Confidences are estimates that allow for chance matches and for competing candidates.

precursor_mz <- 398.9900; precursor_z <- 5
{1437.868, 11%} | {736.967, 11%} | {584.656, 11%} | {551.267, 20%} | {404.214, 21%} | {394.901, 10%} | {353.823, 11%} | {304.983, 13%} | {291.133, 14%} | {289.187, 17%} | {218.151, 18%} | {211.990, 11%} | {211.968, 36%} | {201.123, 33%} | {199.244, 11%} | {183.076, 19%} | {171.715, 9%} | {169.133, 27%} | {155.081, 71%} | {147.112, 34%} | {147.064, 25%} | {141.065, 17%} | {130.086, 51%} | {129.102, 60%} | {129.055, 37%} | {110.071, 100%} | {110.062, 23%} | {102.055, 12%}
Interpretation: EADIEREEHVNHQDAAK
How sure: strong, 90%
Modifications: none
Molecular formula: C81H127N27O32
Error: -0.2 ppm
Backbone bonds with an ion: 4 of 16
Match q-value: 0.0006
Source protein: PTS system sucrose-specific EIIBC component (sacP, P05306)
Residues: 80-96
Taxon: Bacillus subtilis
Residues the ladder does not order: E1-Q13
Marked peaks:
147.112	y1
218.151	y2
289.187	y3
404.214	y4
129.102	y1-18
130.086	y1-17
201.123	y2-17
183.076	b2-18
102.055	a1
110.071	H immonium

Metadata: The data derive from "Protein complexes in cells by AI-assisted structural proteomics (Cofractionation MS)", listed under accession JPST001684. Sample from Bacillus subtilis subsp. subtilis str. 168. Sample details: strain: 168. For digestion, trypsin was used. The peptides were measured on Q Exactive.